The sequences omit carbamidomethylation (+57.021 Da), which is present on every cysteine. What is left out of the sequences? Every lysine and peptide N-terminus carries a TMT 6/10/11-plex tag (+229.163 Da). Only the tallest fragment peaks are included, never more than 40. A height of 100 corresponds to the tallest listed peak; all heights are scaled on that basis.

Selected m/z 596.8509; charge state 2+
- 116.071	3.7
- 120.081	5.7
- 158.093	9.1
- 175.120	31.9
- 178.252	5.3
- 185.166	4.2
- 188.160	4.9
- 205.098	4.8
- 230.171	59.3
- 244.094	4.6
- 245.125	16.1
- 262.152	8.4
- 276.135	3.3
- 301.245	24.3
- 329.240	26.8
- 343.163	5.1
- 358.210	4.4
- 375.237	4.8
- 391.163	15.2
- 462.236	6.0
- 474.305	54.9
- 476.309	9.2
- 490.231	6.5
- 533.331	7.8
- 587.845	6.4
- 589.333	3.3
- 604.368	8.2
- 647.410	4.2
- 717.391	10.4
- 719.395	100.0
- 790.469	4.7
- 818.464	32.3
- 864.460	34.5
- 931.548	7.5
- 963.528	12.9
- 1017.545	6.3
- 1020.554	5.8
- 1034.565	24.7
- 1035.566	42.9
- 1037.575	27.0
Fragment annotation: 120.081 is imm F; 158.093 is y1-NH3; 175.120 is y1; 205.098 is FG internal; 230.171 is whole tag; 244.094 is GAD internal; 245.125 is y2-NH3; 262.152 is y2; 276.135 is FGA internal; 301.245 is a1; 329.240 is b1; 343.163 is GADV internal; 358.210 is y3-NH3; 375.237 is y3; 391.163 is FGAD internal; 474.305 is y4; 476.309 is b2; 533.331 is b3; 587.845 is precursor-H2O++; 589.333 is y5; 604.368 is b4; 717.391 is y7; 719.395 is b5; 790.469 is a6; 818.464 is b6; 864.460 is y8; 931.548 is b7
Peptide: VFGADVISR
Conf.: very strong
Close rivals: -
Theoretical neutral mass: 1191.6815 Da; Precursor mass error: +4.8 ppm; Matched intensity: 77%; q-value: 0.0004; Protein match: Ferredoxin (Dhaf_3310, B8G2H8); Protein positions: 223-231; Protein's organism: Desulfitobacterium hafniense; Order not fixed by the main ion series: none

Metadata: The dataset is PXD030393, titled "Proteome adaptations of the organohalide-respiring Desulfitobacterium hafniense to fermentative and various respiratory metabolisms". Derived from Desulfitobacterium hafniense DCB-2. Sample conditions: strain: DCB-2; material: cells; extract: OFF-Gel peptide fraction; fraction: 04. Protease for the digest: trypsin. Fragmentation by HCD; spectra measured on Orbitrap Fusion Lumos.